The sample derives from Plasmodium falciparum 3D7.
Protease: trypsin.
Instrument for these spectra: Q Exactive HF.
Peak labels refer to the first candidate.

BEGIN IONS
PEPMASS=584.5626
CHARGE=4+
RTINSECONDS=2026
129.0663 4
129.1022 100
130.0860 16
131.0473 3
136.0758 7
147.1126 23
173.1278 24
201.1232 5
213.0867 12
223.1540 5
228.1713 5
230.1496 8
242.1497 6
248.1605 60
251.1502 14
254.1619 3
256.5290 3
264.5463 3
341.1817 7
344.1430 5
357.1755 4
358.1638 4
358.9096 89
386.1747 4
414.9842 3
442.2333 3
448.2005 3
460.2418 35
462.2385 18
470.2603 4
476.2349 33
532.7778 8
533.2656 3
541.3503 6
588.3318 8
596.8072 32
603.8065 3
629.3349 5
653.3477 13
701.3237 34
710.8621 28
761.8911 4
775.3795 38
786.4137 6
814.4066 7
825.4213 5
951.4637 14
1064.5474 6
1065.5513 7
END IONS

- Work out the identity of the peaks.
  y1 +K (147.1126) | y2 +T (248.1605) | y4 +PD (460.2418) | y5 +K (588.3318) | b2 +SL (201.1232) | b6 (701.3237) | b7 +I (814.4066) | b8 +H (951.4637) | b8^2+ (476.2349) | b9 +I (1064.5474) | b9^2+ (532.7778) | b10^2+ +Q (596.8072) | b11^2+ +I (653.3477) | b12^2+ +D (710.8621) | b13^2+ +E (775.3795) | y1-H2O (129.1022) | y1-NH3 (130.0860) | y2-H2O (230.1496) | y4-H2O (442.2333) | a2 (173.1278) | a7 (786.4137) | int PD (213.0867) | int IH-CO (223.1540) | int VK (228.1713) | int IQ (242.1497) | int IH (251.1502) | int KPD (341.1817) | int DEV (344.1430) | int QID (357.1755) | int IQID (470.2603) | b9 isotope (1065.5513)

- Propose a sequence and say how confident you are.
  SLDNRDIHIQIDEVVKPDTK
Probability: 0.99

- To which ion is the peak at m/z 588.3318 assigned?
  The peak at m/z 588.3318 is y5: the last 5 residues (KPDTK), charge 1+.

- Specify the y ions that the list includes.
  y1, y2, y4 and y5.

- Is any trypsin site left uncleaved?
  After R5; 1 in total.

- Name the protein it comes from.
  Heat shock protein 40, type II (PF3D7_0113700, Q8I2E1), residues 335 to 354.